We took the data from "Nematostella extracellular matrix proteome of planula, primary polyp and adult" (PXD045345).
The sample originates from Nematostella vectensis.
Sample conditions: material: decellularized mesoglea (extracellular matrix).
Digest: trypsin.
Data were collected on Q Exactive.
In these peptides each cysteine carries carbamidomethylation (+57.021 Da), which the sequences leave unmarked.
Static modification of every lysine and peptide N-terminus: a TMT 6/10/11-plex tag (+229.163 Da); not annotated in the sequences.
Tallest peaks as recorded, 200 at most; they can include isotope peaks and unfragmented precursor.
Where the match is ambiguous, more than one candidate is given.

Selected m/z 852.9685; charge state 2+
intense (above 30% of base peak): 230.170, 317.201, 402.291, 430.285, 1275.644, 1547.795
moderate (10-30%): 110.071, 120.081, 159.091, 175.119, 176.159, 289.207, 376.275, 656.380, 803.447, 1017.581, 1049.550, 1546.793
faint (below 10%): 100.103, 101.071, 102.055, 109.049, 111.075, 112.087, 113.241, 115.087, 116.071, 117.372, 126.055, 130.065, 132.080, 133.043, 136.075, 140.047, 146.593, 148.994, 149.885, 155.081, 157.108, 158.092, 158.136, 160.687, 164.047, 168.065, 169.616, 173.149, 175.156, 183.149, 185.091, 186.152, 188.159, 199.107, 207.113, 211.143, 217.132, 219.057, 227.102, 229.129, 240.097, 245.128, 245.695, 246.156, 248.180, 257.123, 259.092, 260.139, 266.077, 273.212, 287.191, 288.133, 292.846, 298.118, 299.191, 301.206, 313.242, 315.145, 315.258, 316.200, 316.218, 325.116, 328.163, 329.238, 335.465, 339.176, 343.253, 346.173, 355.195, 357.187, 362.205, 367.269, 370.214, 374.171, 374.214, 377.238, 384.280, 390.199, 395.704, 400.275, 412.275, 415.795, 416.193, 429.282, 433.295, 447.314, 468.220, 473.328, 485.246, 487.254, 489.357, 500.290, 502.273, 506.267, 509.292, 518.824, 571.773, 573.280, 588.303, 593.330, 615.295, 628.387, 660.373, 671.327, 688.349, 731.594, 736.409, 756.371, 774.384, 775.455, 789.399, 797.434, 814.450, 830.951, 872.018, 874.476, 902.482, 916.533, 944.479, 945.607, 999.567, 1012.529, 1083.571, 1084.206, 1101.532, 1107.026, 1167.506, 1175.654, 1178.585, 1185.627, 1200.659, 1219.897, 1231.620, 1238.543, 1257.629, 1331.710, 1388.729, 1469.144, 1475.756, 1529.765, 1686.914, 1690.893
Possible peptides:
* SIPEFLTWQQAR - 99%
PTMs: only the fixed ones
Theoretical neutral mass: 1703.9198 Da
Precursor mass error: +1.6 ppm
Share of listed intensity explained: 65%
Bond coverage: 11 of 11
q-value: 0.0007
Protein: C-type lectin domain-containing protein (NEMVEDRAFT_v1g198924, A7RLP1)
Organism: Nematostella vectensis
Stretches of unproven order: none
Peaks accounted for:
101.07  Q immonium
102.06  E immonium
112.09  R-NH3 immonium
120.08  F immonium
157.11  y(1)-H2O
158.09  y(1)-NH3
159.09  W immonium
175.12  y(1)
183.15  IP-CO internal
199.11  PE-CO internal
211.14  IP internal
227.10  PE internal
229.13  y(2)-NH3
230.17  cleaved tag
246.16  y(2)
257.12  QQ internal
260.14  TW-CO internal
288.13  TW internal
289.21  a(1)
315.15  WQ internal
317.20  b(1)
328.16  QQA internal
357.19  y(3)-NH3
362.21  FLT internal
374.17  PEF internal
374.21  y(3)
390.20  EFL internal
402.29  a(2)
412.28  b(2)-H2O
416.19  TWQ internal
430.29  b(2)
485.25  y(4)-NH3
487.25  IPEF internal
502.27  y(4)
588.30  PEFLT internal
628.39  a(4)
656.38  b(4)
671.33  y(5)-NH3
688.35  y(5)
774.38  PEFLTW internal
775.46  a(5)
789.40  y(6)
803.45  b(5)
902.48  y(7)
916.53  b(6)
999.57  b(7)-H2O
1017.58  b(7)
1049.55  y(8)
1178.59  y(9)
1257.63  y(10)-H2O
1275.64  y(10)
1331.71  b(9)
1388.73  y(11)